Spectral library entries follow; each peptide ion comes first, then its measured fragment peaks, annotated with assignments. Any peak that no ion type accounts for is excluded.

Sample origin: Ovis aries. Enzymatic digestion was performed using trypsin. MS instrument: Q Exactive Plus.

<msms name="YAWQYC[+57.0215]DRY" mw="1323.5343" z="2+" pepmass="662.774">
<mass>101.071 133.043 136.076 159.092 207.113 230.129 235.108 258.124 298.118 315.145 321.156 324.101 338.182 421.186 443.679 453.209 595.229 596.214 613.239 759.277 776.302 886.351 887.336 904.361 1090.441 1161.478</mass>
<rel_int>3 3 67 100 32 4 10 6 13 9 3 2 20 3 3 6 2 3 23 2 40 4 19 23 16 7</rel_int>
<annotation>"immonium Q" "immonium C(cam)" "immonium Y" "immonium W" "a2" "internal-AW-CO" "b2" "internal-AW" "y4-H2O++" "internal-WQ" "y2-NH3" "internal-YC[+57.0215]" "y2" "b3" "y6-H2O++" "y3" "y4-H2O" "y4-NH3" "y4" "y5-NH3" "y5" "y6-H2O" "y6-NH3" "y6" "y7" "y8"</annotation>
</msms>
Probability correct: 99%

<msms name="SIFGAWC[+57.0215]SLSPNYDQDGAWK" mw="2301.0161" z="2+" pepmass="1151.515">
<mass>159.091 173.128 201.123 205.097 276.134 333.193 387.204 448.255 458.241 461.251 476.250 490.193 576.279 644.317 662.327 687.308 704.334 733.278 819.361 982.423 1193.521 1280.553 1393.627 1480.672 1640.701</mass>
<rel_int>45 34 30 14 14 13 19 11 27 40 11 17 18 10 11 16 26 22 20 15 100 56 14 32 27</rel_int>
<annotation>"immonium W" "a2" "b2" "internal-FG" "internal-FGA" "y2" "b4-H2O" "a5" "b5-H2O" "y4" "b5" "internal-PNYD" "y5" "b6-H2O" "b6" "y6-NH3" "y6" "internal-PNYDQD" "y7" "y8" "y10" "y11" "y12" "y13" "y14"</annotation>
</msms>
Probability correct: 99%

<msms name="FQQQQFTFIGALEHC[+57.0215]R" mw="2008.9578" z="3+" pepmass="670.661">
<mass>175.119 257.124 259.109 276.134 472.207 601.250 714.335 785.368 842.393 937.463 955.479 1102.547 1203.593 1350.656</mass>
<rel_int>18 11 10 23 23 22 16 14 100 12 28 21 18 9</rel_int>
<annotation>"y1" "internal-QQ" "b2-NH3" "b2" "y3" "y4" "y5" "y6" "y7" "y8-H2O" "y8" "y9" "y10" "y11"</annotation>
</msms>
Probability correct: 99%

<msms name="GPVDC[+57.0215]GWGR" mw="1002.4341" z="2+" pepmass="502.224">
<mass>70.066 72.081 88.040 127.087 133.043 155.081 158.092 159.092 175.119 475.239 635.271 750.297 849.367</mass>
<rel_int>100 68 11 50 10 61 15 10 70 11 22 26 12</rel_int>
<annotation>"immonium P" "immonium V" "immonium D" "a2" "immonium C(cam)" "b2" "y1-NH3" "immonium W" "y1" "y4" "y5" "y6" "y7"</annotation>
</msms>
Probability correct: 99%

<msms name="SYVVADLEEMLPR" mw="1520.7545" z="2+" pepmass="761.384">
<mass>136.075 175.119 223.108 251.102 255.146 272.173 350.170 645.345 774.383 887.464 1002.497 1073.523 1172.598</mass>
<rel_int>62 26 92 100 25 42 46 24 31 38 37 77 56</rel_int>
<annotation>"immonium Y" "y1" "a2" "b2" "y2-NH3" "y2" "b3" "y5" "y6" "y7" "y8" "y9" "y10"</annotation>
</msms>
Probability correct: 99%